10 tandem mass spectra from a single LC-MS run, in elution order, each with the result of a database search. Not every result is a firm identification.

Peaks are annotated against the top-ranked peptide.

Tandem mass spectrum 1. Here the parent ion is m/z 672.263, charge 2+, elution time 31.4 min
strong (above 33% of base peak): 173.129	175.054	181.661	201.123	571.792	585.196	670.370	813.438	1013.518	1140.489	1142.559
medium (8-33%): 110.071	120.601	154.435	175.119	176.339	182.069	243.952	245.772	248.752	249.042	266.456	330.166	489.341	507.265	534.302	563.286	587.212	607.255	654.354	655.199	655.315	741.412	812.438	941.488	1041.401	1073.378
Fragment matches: no assignments
Shortlist: unidentified
Precursor neutral mass: 1342.511 Da

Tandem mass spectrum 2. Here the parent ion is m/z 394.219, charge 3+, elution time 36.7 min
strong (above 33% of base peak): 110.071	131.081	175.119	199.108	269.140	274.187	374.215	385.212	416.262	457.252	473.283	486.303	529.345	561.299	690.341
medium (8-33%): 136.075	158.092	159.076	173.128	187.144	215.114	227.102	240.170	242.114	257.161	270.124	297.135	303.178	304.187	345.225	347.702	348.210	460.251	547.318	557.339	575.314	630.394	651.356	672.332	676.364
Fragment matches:
175.119	y1+
486.303	y4+
557.339	y5+
347.702	y6++
159.076	b2+
158.092	y1-NH3+
374.215	y7-H2O++
131.081	a2+
110.071	imm H
Shortlist:
- SAVTGAHAPLTR (99%)
Taxon: Mycobacterium tuberculosis
Precursor neutral mass: 1179.635 Da
Order taken from the database: S1-A2, V3-A6, P9-T11

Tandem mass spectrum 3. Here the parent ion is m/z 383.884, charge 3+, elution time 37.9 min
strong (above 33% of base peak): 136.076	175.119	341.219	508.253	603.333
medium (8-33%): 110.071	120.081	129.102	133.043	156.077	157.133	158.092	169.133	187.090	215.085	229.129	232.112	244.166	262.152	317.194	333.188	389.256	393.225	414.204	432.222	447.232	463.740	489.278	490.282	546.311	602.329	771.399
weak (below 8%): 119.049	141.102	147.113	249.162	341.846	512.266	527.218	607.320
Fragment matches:
175.119	y1+
262.152	y2+
333.188	y3+
447.232	y4+
389.256	b3+
158.092	y1-NH3+
120.081	imm F
Shortlist:
- KLFVTNNASR (99%)
Taxon: Mycobacterium tuberculosis
Precursor neutral mass: 1148.630 Da
Order taken from the database: K1-F3, V4-N6

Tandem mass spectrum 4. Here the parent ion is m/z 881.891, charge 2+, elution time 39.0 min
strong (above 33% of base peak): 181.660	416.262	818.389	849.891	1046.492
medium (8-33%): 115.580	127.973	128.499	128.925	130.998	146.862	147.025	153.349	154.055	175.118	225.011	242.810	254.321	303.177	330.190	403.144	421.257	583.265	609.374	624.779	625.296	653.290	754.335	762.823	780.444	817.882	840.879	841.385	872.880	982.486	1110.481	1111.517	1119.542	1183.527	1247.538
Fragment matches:
175.118	y1+
1110.481	y10+
1247.538	y11+
403.144	b4+
653.290	b6+
754.335	b7+
841.385	b8+
1046.492	y10-CH4SO+
625.296	a6+
849.891	parent-CH4SO++
872.880	parent-H2O++
Shortlist:
- TGDEIHTSM[Oxidation]EAGPM[Oxidation]VR (90%)
Taxon: Mycobacterium tuberculosis
Precursor neutral mass: 1761.767 Da
Order taken from the database: T1-E4, M9-V15

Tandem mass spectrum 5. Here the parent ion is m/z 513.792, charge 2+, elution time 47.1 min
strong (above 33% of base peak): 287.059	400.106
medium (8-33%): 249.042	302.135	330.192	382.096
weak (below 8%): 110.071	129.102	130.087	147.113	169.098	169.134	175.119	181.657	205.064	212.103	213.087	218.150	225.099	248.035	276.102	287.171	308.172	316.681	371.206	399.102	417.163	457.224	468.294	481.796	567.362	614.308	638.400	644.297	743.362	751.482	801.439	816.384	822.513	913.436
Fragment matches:
147.113	y1+
218.150	y2+
468.294	y4+
567.362	y5+
638.400	y6+
751.482	y7+
205.064	b2+
276.102	b3+
129.102	y1-H2O+
130.087	y1-NH3+
212.103	b3-CH4SO+
481.796	parent-CH4SO++
110.071	imm H
Shortlist:
- M[Oxidation]GALAVHIAK (85%)
Taxon: Mycobacterium tuberculosis
Precursor neutral mass: 1025.569 Da
Order taken from the database: M1-G2, H7-I8

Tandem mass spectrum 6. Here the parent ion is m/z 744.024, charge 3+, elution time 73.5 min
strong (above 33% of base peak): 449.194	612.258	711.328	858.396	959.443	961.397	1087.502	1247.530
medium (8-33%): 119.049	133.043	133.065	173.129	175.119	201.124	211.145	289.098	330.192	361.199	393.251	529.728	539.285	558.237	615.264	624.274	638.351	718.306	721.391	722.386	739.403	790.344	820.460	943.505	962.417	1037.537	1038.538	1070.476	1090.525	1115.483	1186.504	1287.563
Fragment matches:
943.505	y10+
718.306	b7+
961.397	b9+
1115.483	b11+
1186.504	b12+
1287.563	b13+
Shortlist:
- LAAEM[Oxidation]GEQDPGATPSGSPIVTVS (60%)
Precursor neutral mass: 2229.050 Da

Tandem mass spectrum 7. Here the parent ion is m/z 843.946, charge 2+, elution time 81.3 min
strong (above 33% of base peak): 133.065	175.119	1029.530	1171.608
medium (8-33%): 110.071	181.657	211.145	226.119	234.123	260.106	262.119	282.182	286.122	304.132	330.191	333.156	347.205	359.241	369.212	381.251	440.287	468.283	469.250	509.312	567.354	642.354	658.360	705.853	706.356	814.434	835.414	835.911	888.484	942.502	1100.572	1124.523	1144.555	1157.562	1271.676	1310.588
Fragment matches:
175.119	y1+
359.241	y3+
642.354	y6+
942.502	y10+
1029.530	y11+
1100.572	y12+
1171.608	y13+
304.132	b3+
658.360	b7+
286.122	b3-H2O+
Shortlist:
- MATLVAASGAATPADAIR (99%)
Taxon: Mycobacterium tuberculosis
Precursor neutral mass: 1685.877 Da
Order taken from the database: M1-T3, L4-V5, G9-T12, P13-D15, A16-I17

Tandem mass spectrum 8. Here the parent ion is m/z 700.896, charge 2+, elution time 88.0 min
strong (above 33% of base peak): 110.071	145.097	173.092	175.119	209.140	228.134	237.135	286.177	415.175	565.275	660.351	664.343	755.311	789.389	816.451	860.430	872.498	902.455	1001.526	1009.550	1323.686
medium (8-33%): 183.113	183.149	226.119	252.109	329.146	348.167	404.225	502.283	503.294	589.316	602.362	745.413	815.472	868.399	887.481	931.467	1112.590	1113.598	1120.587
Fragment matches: no assignments
Shortlist: none found
Precursor neutral mass: 1399.777 Da
Several fragments fit a peptide of similar m/z: NHYPQDIEATAAEASPMVR, charge 3, m/z 700.67; its peaks: y1+ 175.119, b2+ 252.109, b3+ 415.175, y4+ 502.283, y5+ 589.316, y6+ 660.351, b6+ 755.311, y7+ 789.389, y8+ 860.430, b7+ 868.399, y9+ 931.467

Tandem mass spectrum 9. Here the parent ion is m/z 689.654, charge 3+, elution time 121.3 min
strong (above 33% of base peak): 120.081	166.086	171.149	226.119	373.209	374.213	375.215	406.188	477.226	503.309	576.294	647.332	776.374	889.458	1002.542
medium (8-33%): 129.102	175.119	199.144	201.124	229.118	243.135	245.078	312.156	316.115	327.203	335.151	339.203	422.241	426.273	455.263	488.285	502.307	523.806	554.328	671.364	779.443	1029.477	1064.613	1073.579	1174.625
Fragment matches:
166.086	y1+
229.118	b2+
1029.477	b9+
201.124	a2+
120.081	imm F
Shortlist:
- EVIETLDNDIMELDEAAF (60%)
Precursor neutral mass: 2065.940 Da

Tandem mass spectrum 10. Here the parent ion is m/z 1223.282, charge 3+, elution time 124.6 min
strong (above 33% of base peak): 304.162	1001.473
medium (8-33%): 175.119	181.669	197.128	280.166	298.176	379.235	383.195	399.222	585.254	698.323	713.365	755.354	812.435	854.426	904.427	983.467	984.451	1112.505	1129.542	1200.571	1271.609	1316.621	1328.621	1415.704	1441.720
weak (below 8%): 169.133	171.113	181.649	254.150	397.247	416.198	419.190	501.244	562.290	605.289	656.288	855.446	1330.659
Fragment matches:
175.119	y1+
304.162	y2+
419.190	y3+
605.289	y5+
904.427	y8+
1001.473	y9+
501.244	y9++
1129.542	y10+
1200.571	y11+
1271.609	y12+
1328.621	y13+
1441.720	y14+
171.113	b2+
399.222	b4+
562.290	b5+
1316.621	b13+
1415.704	b14+
983.467	y9-H2O+
984.451	y9-NH3+
1112.505	y10-NH3+
854.426	y17-H2O++
169.133	int. VP-CO
197.128	int. VP
280.166	int. PVT-H2O
298.176	int. PVT
383.195	int. PLGD
397.247	int. VPVT
416.198	int. VMAN
585.254	int. PLGDSD
Shortlist:
- AVLDYPLGDSDAVVPVTVMANVLGAAQPPAMSVDER (90%)
Taxon: Mycobacterium tuberculosis
Precursor neutral mass: 3666.824 Da
Order taken from the database: A1-V2, L3-D4, P6-V13, P15-V22, P29-M31, S32-V33

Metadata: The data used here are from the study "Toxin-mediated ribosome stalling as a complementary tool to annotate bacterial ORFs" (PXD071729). The sample originates from Mycobacterium tuberculosis H37Rv. Proteolysis was carried out with trypsin. The peptides were measured on Orbitrap Eclipse.